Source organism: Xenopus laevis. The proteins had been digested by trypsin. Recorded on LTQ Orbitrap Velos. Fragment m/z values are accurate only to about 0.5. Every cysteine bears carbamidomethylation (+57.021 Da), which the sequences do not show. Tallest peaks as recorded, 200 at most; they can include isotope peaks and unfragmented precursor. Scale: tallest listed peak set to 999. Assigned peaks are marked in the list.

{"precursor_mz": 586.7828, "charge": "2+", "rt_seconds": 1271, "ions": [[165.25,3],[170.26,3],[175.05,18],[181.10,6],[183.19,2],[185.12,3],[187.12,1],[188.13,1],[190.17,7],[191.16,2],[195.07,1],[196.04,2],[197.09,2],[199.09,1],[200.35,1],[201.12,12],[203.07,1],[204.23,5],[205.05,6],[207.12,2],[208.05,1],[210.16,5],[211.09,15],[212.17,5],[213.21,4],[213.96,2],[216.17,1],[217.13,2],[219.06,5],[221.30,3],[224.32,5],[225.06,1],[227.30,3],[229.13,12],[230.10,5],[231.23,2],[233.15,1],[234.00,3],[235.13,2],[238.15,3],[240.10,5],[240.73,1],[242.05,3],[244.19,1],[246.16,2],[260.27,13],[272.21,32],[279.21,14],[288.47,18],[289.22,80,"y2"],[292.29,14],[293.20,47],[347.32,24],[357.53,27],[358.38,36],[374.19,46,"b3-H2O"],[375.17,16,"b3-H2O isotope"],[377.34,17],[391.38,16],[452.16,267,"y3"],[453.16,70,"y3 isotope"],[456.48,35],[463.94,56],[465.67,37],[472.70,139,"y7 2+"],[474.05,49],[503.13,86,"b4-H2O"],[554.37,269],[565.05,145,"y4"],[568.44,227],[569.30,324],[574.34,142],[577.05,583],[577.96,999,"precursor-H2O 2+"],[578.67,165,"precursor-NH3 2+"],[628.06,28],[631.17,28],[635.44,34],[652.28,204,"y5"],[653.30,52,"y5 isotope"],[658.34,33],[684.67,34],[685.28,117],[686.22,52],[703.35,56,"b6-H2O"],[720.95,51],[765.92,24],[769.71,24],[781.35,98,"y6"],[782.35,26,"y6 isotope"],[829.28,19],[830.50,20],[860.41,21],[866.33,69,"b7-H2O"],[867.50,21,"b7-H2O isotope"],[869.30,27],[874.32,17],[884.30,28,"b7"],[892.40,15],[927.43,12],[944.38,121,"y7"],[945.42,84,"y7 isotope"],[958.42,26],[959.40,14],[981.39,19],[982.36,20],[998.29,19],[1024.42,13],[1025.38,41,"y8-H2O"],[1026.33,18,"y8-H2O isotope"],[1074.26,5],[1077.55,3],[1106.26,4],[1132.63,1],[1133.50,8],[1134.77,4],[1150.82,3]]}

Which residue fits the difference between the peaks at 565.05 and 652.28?
It works out to 87.23, which fits serine (S) (residue mass 87.03).

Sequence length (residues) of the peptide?
Residues: 9.

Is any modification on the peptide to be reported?
No modification to report.

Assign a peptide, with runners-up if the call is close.
EVYESLYNR
Match probability: 0.99

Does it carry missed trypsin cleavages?
None were missed.